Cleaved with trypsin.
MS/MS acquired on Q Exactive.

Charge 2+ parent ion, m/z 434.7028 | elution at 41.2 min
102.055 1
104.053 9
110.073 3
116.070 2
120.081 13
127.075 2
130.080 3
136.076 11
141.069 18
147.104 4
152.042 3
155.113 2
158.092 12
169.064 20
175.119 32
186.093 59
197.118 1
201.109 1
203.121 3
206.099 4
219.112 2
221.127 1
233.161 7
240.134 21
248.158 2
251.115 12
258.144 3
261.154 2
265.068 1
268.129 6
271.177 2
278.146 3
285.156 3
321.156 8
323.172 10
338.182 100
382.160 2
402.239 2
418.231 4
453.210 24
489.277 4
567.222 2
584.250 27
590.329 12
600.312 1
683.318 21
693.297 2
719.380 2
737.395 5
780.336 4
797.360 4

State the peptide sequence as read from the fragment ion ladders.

Charge 2+ and m/z 434.7028 put the neutral mass of the precursor at 867.391 Da.

From the C-terminus, the y series, with water plus one proton (19.018) as its origin:
y1 175.119: +156.101 = R
y2 338.182: +163.063 = Y
y3 453.210: +115.028 = D
y4 584.250: +131.040 = M
y5 683.318: +99.068 = V
y6 797.360: +114.042 = N
Whole peptide (MH+) minus the last y ion: 71.04 = A

The assignment is ANVMDYR, and calculation gives its mass as 867.391 Da.

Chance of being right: 0.99
Assigned peaks: 104.053 imm M | 136.076 imm Y | 158.092 a2+ | 175.119 y1+ | 268.129 b3-NH3+ | 285.156 b3+ | 321.156 y2-NH3+ | 338.182 y2+ | 453.210 y3+ | 567.222 y4-NH3+ | 584.250 y4+ | 683.318 y5+ | 780.336 y6-NH3+ | 797.360 y6+